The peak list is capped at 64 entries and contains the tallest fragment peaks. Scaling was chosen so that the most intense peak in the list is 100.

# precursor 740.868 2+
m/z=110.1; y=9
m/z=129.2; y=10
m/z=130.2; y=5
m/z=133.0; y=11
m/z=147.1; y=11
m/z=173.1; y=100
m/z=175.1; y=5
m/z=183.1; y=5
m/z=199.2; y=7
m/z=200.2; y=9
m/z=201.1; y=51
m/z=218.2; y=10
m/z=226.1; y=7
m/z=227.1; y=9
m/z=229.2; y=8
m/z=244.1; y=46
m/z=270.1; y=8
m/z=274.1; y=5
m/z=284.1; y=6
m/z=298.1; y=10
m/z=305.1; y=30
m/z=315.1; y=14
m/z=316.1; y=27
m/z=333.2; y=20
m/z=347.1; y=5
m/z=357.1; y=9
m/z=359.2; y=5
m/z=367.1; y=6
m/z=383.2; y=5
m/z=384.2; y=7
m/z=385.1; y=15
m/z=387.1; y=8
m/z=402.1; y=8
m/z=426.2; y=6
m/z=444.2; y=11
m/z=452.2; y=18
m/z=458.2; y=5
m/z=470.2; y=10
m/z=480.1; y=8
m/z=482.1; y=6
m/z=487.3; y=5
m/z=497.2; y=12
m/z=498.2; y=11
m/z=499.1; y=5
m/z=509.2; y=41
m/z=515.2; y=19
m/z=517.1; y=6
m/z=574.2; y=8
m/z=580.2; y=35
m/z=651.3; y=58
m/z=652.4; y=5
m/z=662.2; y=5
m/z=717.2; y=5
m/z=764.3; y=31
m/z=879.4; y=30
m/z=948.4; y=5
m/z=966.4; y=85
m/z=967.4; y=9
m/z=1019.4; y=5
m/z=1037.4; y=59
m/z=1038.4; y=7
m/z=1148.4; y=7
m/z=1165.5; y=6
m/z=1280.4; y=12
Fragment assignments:
* 147.1 = y1 +K
* 218.2 = y2 +A
* 305.1 = y3 +S
* 452.2 = y4 +F
* 509.2 = y5 +G
* 580.2 = y6 +A
* 651.3 = y7 +A
* 764.3 = y8 +I
* 879.4 = y9 +D
* 966.4 = y10 +S
* 1037.4 = y11 +A
* 1165.5 = y12 +Q
* 201.1 = b2 +SL
* 316.1 = b3 +D
* 444.2 = b4 +Q
* 515.2 = b5 +A
* 717.2 = b7 +SD
* 200.2 = y2-H2O
* 948.4 = y10-H2O
* 183.1 = b2-H2O
* 298.1 = b3-H2O
* 426.2 = b4-H2O
* 497.2 = b5-H2O
* 173.1 = a2
* 487.3 = a5
* 574.2 = a6
* 652.4 = y7 isotope
* 967.4 = y10 isotope
* 1038.4 = y11 isotope
Suggested sequence: SLDQASDIAAGFSAK
Confidence: almost certain, 99%
Lower-ranked matches: n/a
Backbone bonds with an ion: 13 of 14 | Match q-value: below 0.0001 | Observed mass: 1479.721 Da

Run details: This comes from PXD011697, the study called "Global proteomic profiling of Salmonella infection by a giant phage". Organism of origin: Salmonella phage SPN3US. Sample conditions: material: cells; medium: M9CA medium with glucose. Digestion: trypsin. MS/MS acquired on Orbitrap Fusion Lumos. Fragments were measured at unit resolution, so match them within 0.5 m/z.